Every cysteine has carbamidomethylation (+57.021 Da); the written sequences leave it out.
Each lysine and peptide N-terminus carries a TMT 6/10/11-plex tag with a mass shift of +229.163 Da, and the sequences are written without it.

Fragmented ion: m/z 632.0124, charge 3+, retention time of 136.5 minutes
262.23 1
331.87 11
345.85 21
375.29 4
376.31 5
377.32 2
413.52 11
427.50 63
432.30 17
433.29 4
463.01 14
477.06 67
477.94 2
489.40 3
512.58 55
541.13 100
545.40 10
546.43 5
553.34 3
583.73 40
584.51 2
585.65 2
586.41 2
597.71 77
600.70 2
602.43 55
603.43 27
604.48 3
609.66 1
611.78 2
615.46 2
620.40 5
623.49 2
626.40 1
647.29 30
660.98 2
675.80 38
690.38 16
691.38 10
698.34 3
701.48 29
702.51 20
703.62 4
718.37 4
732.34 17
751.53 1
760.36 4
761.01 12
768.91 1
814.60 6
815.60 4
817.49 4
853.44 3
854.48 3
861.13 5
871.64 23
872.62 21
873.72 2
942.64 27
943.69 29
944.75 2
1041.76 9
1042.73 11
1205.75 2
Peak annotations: 541.13 is b7 2+, 597.71 is b8 2+, 477.06 is b5 2+, 427.50 is b4 2+ or y9-H2O 2+, 602.43 is y6, 512.58 is b6 2+ or y11-H2O 2+, 675.80 is b10 2+, 647.29 is b9 2+, 701.48 is y7, 942.64 is y10, 603.43 is y6 isotope, 871.64 is y9, 345.85 is b3 2+, 432.30 is y4, 732.34 is b11 2+, 690.38 is b3, 463.01 is y10-H2O 2+, 545.40 is y5, 1041.76 is y11, 814.60 is y8, 546.43 is y5 isotope, 433.29 is y4 isotope, 760.36 is b12 2+, 375.29 is y3, 853.44 is b4, 553.34 is b2, 262.23 is y2
Rank 1: YCHYVAGLVGIGLSR (almost certain, 99%)
Share of listed intensity explained: 75%
Bonds covered: 12 of 14
Protein: Squalene synthase (FDFT1, P37268)
Residues: 171-185
Stretches of unproven order: Y1-C2, S14-R15

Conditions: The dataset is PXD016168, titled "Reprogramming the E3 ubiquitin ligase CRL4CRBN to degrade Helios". The sample comes from Homo sapiens. Sample details: run type: fraction series; strain: Jurkat; material: cells; health: T-cell acute lymphoblastic leukemia cell line; time: 4 hours; tmt channels: vehicle (DMSO) x3, ALV1 1 µM, ALV2 1 µM; fraction: 16. Protease: trypsin. Note that the data were acquired on Orbitrap Fusion Lumos with CID fragmentation. The fragment scans are low resolution (about ±0.5 m/z).